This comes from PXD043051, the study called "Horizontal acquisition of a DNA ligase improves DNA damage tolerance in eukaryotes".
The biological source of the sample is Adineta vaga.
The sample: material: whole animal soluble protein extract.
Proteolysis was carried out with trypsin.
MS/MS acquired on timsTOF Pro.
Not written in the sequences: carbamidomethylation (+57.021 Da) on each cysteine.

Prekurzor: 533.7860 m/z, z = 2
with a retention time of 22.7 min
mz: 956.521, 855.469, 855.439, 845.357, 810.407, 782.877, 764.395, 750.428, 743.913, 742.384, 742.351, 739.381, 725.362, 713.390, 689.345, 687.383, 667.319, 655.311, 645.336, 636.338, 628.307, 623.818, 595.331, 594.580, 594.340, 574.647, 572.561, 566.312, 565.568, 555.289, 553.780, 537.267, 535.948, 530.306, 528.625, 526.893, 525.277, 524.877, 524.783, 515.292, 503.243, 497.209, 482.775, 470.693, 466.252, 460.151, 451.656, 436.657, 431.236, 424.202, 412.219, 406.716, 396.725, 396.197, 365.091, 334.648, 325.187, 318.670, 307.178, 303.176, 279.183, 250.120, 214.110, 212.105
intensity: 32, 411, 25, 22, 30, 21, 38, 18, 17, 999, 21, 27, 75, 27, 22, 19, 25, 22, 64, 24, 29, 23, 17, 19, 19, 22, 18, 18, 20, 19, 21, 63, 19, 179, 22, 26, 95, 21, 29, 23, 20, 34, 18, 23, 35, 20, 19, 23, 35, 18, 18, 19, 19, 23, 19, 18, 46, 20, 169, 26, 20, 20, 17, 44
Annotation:
y6 742.38
y7 855.47
y4 530.31
b3-H2O 307.18
precursor-NH3++ 525.28
y6-NH3 725.36
y5 645.34
b5 537.27
b3 325.19
b2 212.11
b7 764.40
y3 431.24
precursor-H2O++ 524.78
y5-NH3 628.31
y2 303.18
b6 636.34
Peptide candidates: {"QT[Dehydrated]LPDVQQR": 0.80, "something unlisted": 0.20}